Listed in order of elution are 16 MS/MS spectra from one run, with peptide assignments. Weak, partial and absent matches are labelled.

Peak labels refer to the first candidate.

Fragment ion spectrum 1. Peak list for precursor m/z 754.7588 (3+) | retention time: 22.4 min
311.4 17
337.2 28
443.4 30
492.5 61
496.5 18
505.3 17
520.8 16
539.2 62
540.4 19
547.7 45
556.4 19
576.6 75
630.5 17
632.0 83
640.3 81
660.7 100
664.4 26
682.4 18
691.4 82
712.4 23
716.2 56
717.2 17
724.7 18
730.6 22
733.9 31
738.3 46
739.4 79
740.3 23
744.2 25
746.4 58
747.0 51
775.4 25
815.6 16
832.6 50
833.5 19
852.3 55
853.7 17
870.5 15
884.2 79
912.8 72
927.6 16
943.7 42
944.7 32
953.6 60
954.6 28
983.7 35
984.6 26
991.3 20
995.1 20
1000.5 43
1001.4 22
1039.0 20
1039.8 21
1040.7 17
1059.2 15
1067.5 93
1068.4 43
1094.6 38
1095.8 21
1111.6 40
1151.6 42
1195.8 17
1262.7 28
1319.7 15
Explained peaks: no ion series assigned
Top candidate: not identified

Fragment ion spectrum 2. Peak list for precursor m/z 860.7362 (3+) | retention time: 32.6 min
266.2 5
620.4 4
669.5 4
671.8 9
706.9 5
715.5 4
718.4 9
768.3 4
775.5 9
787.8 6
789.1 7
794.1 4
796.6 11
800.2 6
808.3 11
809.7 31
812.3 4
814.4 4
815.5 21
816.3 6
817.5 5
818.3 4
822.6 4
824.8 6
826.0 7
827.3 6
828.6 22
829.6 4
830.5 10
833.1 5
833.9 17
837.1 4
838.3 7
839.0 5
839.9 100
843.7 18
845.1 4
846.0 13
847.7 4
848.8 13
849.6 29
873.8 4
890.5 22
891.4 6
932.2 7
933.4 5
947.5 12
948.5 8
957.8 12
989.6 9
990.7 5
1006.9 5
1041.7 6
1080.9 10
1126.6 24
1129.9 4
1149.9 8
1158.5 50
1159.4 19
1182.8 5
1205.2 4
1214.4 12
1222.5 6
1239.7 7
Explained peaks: y6 718.4, y8 890.5, y9 989.6, y11 1239.7, y11²⁺ 620.4, y20²⁺ 1129.9, y21²⁺ 1158.5, b2 266.2, b10 1041.7, b14²⁺ 796.6, b15²⁺ 846.0, b17²⁺ 932.2, b12²⁺ or y18³⁺ 671.8, y7-H2O or y22³⁺ 815.5, y8 isotope 891.4, y9 isotope 990.7
Top candidate: HQGVM(+15.99)VGMGQK(+57.02)DSYVGDEAQSKR (prob. 0.30); alternatively HQGVM(+15.99)VGMGQKD(+57.02)SYVGDEAQSKR (prob. 0.25); alternatively HQGVM(+15.99)VGM(+57.02)GQKDSYVGDEAQSKR (prob. 0.15); alternatively HQGVMVGM(+15.99)GQKD(+57.02)SYVGDEAQSKR (prob. 0.05)
The site of the modification is ambiguous.

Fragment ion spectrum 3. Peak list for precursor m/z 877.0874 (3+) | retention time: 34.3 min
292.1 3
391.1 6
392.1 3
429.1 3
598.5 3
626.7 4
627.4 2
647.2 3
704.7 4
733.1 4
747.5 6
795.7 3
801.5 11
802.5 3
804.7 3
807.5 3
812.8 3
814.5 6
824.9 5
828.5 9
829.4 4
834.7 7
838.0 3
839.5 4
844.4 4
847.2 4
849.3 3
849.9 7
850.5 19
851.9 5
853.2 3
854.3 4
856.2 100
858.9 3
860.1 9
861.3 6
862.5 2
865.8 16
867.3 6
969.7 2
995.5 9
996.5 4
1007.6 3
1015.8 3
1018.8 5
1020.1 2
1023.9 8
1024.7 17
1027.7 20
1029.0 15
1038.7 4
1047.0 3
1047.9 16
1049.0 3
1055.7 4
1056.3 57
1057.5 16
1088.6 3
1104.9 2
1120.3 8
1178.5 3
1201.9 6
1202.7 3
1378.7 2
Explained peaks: no ion series assigned
Top candidate: no reliable match

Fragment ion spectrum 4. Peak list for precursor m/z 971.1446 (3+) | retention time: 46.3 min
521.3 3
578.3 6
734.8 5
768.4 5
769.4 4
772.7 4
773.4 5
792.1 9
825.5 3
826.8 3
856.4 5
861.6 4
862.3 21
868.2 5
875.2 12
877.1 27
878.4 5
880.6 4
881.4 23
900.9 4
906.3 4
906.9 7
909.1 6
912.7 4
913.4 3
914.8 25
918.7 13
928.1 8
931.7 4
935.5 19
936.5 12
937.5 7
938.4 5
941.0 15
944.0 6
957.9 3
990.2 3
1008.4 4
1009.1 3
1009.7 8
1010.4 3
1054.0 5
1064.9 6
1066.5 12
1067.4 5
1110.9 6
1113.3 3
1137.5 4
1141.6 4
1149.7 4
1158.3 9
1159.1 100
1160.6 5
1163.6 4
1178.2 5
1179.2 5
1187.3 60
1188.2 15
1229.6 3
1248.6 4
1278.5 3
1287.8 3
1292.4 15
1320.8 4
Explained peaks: y8 768.4, y9 825.5, y17²⁺ 792.1, y19²⁺ 877.1, y21²⁺ 941.0, y26²⁺ 1158.3, y27²⁺ 1187.3, y29²⁺ 1292.4, y30²⁺ 1320.8, y31³⁺ 914.8, b22²⁺ 944.0, b6-H2O 521.3, b7-H2O 578.3, b14-H2O 1141.6
Top candidate: GLTGPIGPP(+15.99)GPAGAP(+15.99)GDKGEAGP(+15.99)SGPP(+15.99)GPTGAR (prob. 0.25)

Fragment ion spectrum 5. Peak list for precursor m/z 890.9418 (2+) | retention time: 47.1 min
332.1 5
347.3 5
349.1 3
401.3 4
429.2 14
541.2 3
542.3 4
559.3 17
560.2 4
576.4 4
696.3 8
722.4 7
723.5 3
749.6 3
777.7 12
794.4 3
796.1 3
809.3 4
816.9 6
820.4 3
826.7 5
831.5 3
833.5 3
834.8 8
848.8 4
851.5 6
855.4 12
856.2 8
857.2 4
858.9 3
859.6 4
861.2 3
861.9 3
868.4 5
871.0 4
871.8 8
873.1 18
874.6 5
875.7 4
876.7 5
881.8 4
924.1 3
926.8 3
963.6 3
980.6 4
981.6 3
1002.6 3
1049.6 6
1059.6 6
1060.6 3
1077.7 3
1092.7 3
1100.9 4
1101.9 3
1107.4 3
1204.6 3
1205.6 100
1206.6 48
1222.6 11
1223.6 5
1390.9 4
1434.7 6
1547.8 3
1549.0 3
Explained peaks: y3 347.3, y6 722.4, y7 851.5, y8 980.6, y10 1205.6, y11²⁺ 696.3, y12²⁺ 777.7, y13²⁺ 834.8, b4 576.4, b8 1059.6, b9 1222.6, b11 1434.7, b12 1547.8, y5-NH3 542.3, y7-H2O 833.5, b9-H2O 1204.6, b4-NH3 or y5 559.3, y6 isotope 723.5, y8 isotope 981.6, b8 isotope 1060.6, y10 isotope 1206.6, b9 isotope 1223.6, b12 isotope 1549.0
Top candidate: LNYK(+57.02)PQEEYPDLSK (prob. 0.90)
Precursor error: +0.6 ppm | Share of listed intensity explained: 59% | Protein match: Creatine kinase M-type (Ckm, P07310)

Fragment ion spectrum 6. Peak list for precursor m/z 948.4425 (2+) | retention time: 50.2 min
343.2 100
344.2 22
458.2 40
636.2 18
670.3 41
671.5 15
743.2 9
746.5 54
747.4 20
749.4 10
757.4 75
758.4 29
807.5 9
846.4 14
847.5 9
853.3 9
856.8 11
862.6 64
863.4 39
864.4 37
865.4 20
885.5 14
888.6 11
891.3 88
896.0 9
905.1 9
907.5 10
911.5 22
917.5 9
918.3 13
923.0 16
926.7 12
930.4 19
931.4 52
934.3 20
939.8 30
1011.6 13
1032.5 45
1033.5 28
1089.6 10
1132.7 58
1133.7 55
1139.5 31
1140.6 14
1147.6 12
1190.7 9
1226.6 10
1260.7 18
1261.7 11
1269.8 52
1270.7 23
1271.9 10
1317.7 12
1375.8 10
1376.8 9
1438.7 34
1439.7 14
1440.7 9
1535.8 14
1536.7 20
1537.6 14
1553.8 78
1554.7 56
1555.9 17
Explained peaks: y3 343.2, y4 458.2, y6 670.3, y7 757.4, y8 885.5, y9 1032.5, y10 1147.6, y11 1260.7, y12 1375.8, y15²⁺ 891.3, b5 636.2, b6 749.4, b8 1011.6, b9 1139.5, b10 1226.6, b12 1438.7, b13 1553.8, b7-H2O 846.4, b13-H2O 1535.8, b13-NH3 1536.7, prec-H2O²⁺ 939.8, y6 isotope 671.5, y7 isotope 758.4, b7-H2O isotope 847.5, y9 isotope 1033.5, b9 isotope 1140.6, y11 isotope 1261.7, y12 isotope 1376.8, b12 isotope 1439.7, b13-NH3 isotope 1537.6, b13 isotope 1554.7
Top candidate: NGK(+58.01)YDLDFKSPDDPAR (prob. 0.70)

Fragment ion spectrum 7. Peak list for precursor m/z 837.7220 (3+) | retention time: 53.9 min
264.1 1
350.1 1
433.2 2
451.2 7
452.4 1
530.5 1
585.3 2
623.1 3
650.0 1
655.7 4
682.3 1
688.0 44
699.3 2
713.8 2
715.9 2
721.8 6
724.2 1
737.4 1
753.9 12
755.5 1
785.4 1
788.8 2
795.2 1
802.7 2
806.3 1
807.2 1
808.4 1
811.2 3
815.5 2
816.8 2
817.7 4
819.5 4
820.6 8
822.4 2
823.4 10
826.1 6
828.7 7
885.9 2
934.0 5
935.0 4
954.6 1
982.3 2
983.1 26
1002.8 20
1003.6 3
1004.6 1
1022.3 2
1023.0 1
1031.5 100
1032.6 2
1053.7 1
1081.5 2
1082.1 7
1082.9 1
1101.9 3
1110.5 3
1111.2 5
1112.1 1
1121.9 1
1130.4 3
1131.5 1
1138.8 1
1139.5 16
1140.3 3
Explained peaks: y15²⁺ 934.0, y15³⁺ 623.1, y17²⁺ 1031.5, y17³⁺ 688.0, b4 451.2, b14²⁺ 826.1, b19²⁺ or y19²⁺ 1139.5, b4 isotope 452.4
Top candidate: SFDTPPPPMDEKH(+57.02)NYYTSISK (prob. 0.20); alternatively SFDTPPPPMDEK(+57.02)HNYYTSISK (prob. 0.05); alternatively SFDTPPPPMDEKHNYYTSISK(+57.02) (prob. 0.05); alternatively SFDTPPPPMDE(+57.02)KHNYYTSISK (prob. 0.05)
The site of the modification is ambiguous.

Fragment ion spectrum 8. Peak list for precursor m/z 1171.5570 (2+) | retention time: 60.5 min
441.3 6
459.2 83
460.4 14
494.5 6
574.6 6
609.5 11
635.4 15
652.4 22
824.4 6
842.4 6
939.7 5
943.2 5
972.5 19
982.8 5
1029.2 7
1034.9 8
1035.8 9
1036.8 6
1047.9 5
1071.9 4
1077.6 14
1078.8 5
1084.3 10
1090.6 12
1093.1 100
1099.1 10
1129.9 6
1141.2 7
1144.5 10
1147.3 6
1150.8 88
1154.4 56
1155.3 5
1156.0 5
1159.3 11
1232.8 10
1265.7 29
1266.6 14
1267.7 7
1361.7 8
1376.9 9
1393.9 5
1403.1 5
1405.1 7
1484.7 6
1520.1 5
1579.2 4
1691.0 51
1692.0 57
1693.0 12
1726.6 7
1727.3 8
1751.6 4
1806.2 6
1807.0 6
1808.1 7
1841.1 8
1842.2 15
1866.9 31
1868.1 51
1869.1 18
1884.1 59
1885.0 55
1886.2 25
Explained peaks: y5 459.2, y6 574.6, y8 824.4, y12 1265.7, y13 1393.9, y16 1691.0, b5 652.4, b9 1077.6, b16 1884.1, y5-H2O 441.3, b5-NH3 635.4, b16-NH3 1866.9, y5 isotope 460.4, b9 isotope 1078.8, y12 isotope 1266.6, y16 isotope 1692.0, b16 isotope 1885.0
Top candidate: DIK(+43.01)HDPSLQPWSASYDPGSAK (prob. 0.20); alternatively (+43.01)-DIKHDPSLQPWSASYDPGSAK (prob. 0.15)
The site of the modification is ambiguous.

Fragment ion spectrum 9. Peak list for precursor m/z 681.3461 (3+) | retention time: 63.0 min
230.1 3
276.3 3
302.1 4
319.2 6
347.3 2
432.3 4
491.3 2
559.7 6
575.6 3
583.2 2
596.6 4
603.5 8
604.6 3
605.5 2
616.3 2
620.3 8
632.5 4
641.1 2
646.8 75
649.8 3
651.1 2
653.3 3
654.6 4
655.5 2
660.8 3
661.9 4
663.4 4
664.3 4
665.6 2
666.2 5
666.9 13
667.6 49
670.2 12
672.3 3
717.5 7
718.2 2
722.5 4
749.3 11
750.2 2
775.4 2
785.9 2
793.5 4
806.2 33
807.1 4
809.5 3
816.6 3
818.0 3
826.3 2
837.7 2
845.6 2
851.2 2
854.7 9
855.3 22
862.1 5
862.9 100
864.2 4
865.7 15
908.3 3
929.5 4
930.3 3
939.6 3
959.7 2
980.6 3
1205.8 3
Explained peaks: y3 347.3, y6 722.5, y8 980.6, y10 1205.8, y10²⁺ 603.5, y11²⁺ 667.6, y12²⁺ 749.3, y13²⁺ 806.2, y14²⁺ 862.9, b2 319.2, b3 432.3, b6 837.7, b9²⁺ 596.6
Top candidate: FK(+43.01)LNYKPQEEYPDLSK (prob. 0.45); alternatively (+43.01)-FKLNYKPQEEYPDLSK (prob. 0.45)
The site of the modification is ambiguous.
Protein match: Creatine kinase M-type (Ckm, P07310)

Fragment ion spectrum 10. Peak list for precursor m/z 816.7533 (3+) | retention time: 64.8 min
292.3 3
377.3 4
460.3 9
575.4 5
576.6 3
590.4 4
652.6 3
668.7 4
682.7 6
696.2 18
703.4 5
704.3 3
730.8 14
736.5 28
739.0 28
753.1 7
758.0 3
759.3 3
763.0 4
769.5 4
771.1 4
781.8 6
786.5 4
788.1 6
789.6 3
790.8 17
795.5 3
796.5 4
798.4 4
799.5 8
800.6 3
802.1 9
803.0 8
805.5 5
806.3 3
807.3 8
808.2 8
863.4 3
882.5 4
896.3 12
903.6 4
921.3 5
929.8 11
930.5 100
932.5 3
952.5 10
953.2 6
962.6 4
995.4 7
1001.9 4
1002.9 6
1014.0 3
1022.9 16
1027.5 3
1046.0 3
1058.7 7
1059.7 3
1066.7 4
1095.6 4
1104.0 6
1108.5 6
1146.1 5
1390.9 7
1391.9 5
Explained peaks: y4 460.3, y5 575.4, y6 703.4, y8 903.6, y12 1390.9, y12²⁺ 696.2, y17²⁺ 1022.9, y19³⁺ 739.0, b3 292.3, b5 590.4, b9 1058.7, b17²⁺ 995.4, b14-H2O²⁺ or y14-H2O²⁺ 808.2, b9 isotope 1059.7, y12 isotope 1391.9
Top candidate: YAGLK(+57.02)PEELPTC(+57.02)ESLKDTIAR (prob. 0.25); alternatively (+57.02)-YAGLKPEELPTC(+57.02)ESLKDTIAR (prob. 0.10)
The site of the modification is ambiguous.

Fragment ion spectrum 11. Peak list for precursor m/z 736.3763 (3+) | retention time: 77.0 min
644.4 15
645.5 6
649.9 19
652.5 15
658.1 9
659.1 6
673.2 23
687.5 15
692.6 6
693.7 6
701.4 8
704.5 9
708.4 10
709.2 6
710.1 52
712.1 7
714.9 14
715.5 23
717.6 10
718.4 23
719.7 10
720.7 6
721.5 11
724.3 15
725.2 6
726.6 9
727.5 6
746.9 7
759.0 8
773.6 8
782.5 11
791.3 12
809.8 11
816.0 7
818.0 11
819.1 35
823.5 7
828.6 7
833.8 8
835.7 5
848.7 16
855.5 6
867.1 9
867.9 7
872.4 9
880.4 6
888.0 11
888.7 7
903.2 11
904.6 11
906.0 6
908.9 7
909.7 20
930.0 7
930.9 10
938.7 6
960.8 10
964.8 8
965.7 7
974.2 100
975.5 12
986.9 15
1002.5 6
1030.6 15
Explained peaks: y7 644.4, y9 904.6, y10 975.5, y13²⁺ 708.4, y14²⁺ 759.0, y15²⁺ 823.5, y16²⁺ 888.0, y18²⁺ 974.2, b11²⁺ 652.5, b13²⁺ 782.5, b14²⁺ 818.0, b16²⁺ 903.2, y19²⁺ or b9-NH3 1030.6, y7 isotope 645.5
Top candidate: FLGDEETVRK(+57.02)AMEAVAAQGK (prob. 0.65)

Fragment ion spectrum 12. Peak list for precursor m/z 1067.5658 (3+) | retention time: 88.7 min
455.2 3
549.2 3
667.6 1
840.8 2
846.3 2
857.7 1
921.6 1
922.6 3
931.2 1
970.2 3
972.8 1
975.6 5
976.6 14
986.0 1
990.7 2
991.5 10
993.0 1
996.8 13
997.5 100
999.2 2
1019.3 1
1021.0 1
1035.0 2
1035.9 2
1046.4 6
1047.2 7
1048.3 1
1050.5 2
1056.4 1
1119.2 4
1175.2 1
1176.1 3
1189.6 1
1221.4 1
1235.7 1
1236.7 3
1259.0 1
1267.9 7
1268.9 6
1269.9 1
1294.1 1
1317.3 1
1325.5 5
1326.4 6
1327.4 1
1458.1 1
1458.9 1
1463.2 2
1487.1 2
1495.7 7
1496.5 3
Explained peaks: y4 549.2, y20²⁺ 1119.2, y24²⁺ 1325.5, y27³⁺ 996.8
Top candidate: VIPELNGKLTGM(+15.99)AFRVPTPN(+0.98)VSVVDLTC(+57.02)R (prob. 0.25); alternatively VIPELN(+0.98)GKLTGM(+15.99)AFRVPTPNVSVVDLTC(+57.02)R (prob. 0.10)
The site of the modification is ambiguous.

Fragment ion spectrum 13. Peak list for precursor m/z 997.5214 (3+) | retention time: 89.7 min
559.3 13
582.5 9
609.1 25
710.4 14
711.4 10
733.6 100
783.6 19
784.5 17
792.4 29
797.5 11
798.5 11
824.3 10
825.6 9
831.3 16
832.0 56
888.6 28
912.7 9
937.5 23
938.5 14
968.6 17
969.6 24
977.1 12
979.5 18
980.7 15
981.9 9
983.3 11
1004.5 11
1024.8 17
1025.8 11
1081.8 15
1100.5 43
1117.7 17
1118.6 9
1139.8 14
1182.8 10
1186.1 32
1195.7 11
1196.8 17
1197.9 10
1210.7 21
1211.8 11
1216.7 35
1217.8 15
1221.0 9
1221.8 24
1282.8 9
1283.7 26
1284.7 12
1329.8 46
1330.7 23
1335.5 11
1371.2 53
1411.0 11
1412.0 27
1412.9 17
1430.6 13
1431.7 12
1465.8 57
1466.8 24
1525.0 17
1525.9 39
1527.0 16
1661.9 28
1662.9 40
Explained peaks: y8 710.4, y9 824.3, y10 937.5, y15 1465.8, y15²⁺ 733.6, y17 1661.9, y22²⁺ 1100.5, y27²⁺ 1335.5, y28²⁺ 1371.2, b8 792.4, b10 1004.5, b11 1117.7, b11²⁺ 559.3, b12 1216.7, b12²⁺ 609.1, b13 1329.8, b15 1525.9, y10 isotope 938.5, b11 isotope 1118.6, b12 isotope 1217.8, b13 isotope 1330.7, y15 isotope 1466.8, b15 isotope 1527.0
Top candidate: HIADLAGNPDLVLPVPAFNVINGGSHAGN(-17.03)K (prob. 0.25); alternatively HIADLAGNPDLVLPVPAFNVIN(-17.03)GGSHAGNK (prob. 0.05)
The site of the modification is ambiguous.

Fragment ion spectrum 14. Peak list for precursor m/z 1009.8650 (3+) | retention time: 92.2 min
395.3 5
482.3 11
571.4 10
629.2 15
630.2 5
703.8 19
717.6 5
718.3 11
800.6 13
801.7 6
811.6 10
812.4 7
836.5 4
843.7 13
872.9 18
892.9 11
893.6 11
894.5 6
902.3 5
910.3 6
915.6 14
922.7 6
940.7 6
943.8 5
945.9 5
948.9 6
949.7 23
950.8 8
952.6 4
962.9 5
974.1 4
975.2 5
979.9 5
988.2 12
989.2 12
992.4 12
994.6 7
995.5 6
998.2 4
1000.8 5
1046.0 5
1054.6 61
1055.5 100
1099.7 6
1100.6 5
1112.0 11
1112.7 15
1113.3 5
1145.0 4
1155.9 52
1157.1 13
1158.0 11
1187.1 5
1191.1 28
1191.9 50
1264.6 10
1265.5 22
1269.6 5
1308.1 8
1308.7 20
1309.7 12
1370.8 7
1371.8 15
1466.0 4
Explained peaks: y5 571.4, y7 800.6, y10 1099.7, y12 1269.6, y15²⁺ 811.6, y16²⁺ 892.9, y17²⁺ 949.7, y19²⁺ 1054.6, y20²⁺ 1112.0, y21²⁺ 1155.9, y22²⁺ 1191.1, y23²⁺ 1264.6, y23³⁺ 843.7, y24²⁺ 1308.1, b7 718.3, b19²⁺ 1000.8, b26²⁺ 1370.8, y17-H2O²⁺ 940.7, b5-H2O 482.3, b6-H2O 629.2, b9-H2O 902.3, y19³⁺ or b13²⁺ 703.8, y8 or b17²⁺ 915.6, b6-H2O isotope 630.2, y7 isotope 801.7
Top candidate: EAT(-18.01)ESFASDPILYRPVAVALDTKGPEIR (prob. 0.35); alternatively EATE(-18.01)SFASDPILYRPVAVALDTKGPEIR (prob. 0.25); alternatively E(-18.01)ATESFASDPILYRPVAVALDTKGPEIR (prob. 0.25)
The site of the modification is ambiguous.
Protein match: Pyruvate kinase PKM (Pkm, P52480)

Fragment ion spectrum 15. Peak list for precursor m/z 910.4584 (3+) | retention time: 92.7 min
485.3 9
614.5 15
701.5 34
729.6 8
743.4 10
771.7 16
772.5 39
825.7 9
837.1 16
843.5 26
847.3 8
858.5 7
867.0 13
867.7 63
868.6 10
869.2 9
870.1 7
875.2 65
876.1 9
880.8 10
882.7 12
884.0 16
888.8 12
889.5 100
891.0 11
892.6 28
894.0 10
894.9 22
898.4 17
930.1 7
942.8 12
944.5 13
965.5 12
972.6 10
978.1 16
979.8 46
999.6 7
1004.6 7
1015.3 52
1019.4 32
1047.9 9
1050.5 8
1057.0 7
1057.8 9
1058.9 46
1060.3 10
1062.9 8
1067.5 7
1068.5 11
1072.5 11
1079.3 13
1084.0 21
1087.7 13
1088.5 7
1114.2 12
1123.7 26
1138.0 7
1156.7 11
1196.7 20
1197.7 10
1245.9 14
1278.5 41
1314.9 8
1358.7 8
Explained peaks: no ion series assigned
Top candidate: no reliable match

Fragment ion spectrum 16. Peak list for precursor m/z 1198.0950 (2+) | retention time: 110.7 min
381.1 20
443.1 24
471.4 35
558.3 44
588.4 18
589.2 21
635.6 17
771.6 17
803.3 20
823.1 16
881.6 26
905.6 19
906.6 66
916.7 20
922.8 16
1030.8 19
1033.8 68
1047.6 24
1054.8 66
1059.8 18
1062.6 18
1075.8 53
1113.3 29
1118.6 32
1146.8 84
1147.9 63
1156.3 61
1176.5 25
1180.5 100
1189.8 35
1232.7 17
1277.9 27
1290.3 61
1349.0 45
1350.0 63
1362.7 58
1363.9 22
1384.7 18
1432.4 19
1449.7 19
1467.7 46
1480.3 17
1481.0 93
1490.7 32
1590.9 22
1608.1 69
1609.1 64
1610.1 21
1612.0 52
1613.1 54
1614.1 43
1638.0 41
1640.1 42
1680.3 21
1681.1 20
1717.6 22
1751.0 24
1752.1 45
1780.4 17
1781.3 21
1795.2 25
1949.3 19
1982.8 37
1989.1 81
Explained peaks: no ion series assigned
Top candidate: unassigned

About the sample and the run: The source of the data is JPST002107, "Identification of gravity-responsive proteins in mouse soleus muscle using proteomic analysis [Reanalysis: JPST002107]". The material is from Mus musculus. Conditions of this sample: strain: C57BL/6J; material: soleus muscle; treatment: hypergravity. Proteins were cut into peptides with trypsin. Which instrument? LTQ Orbitrap Elite. Expect fragment mass errors of up to 0.5 m/z.